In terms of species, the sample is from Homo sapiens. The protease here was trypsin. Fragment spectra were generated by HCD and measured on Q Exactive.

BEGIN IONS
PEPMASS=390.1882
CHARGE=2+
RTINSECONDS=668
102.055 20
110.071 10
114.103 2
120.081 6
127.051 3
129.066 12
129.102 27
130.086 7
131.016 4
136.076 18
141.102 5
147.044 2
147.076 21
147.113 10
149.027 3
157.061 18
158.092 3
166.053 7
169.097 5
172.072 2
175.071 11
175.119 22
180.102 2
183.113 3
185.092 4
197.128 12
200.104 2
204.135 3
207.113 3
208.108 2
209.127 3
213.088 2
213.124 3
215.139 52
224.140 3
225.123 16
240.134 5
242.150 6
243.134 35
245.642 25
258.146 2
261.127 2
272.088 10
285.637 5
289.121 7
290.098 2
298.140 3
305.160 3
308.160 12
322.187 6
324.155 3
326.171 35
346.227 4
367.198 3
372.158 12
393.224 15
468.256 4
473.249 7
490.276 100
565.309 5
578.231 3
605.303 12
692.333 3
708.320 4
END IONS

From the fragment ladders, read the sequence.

Precursor neutral mass is 778.362 Da (m/z 390.1882, charge state 2+).

The y series is read from the C-terminus and starts from water plus a proton (19.018):
y1 175.119: +156.101 = R
y2 322.187: +147.068 = F
y3 393.224: +71.037 = A
y4 490.276: +97.052 = P
y5 605.303: +115.027 = D
y6 692.333: +87.030 = S
Delta mass, final y ion to intact peptide (MH+): 87.04 = S

b series read N-terminus first; origin at a proton (1.007):
b2 175.071: +174.064 = a gap consistent with S + S
b3 290.098: +115.027 = D

The peptide SSDPAFR is the match, with a theoretical mass of 778.361 Da.

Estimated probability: 99%
What each peak is:
| m/z | ion |
|---|---|
| 120.081 | F immonium |
| 141.102 | internal PA-CO |
| 147.076 | a2 |
| 157.061 | b2-H2O |
| 158.092 | y1-NH3 |
| 169.097 | internal PA |
| 175.071 | b2 |
| 175.119 | y1 |
| 185.092 | internal DP-CO |
| 213.088 | internal DP |
| 245.642 | y4^2+ |
| 272.088 | b3-H2O |
| 290.098 | b3 |
| 305.160 | y2-NH3 |
| 322.187 | y2 |
| 393.224 | y3 |
| 473.249 | y4-NH3 |
| 490.276 | y4 |
| 605.303 | y5 |
| 692.333 | y6 |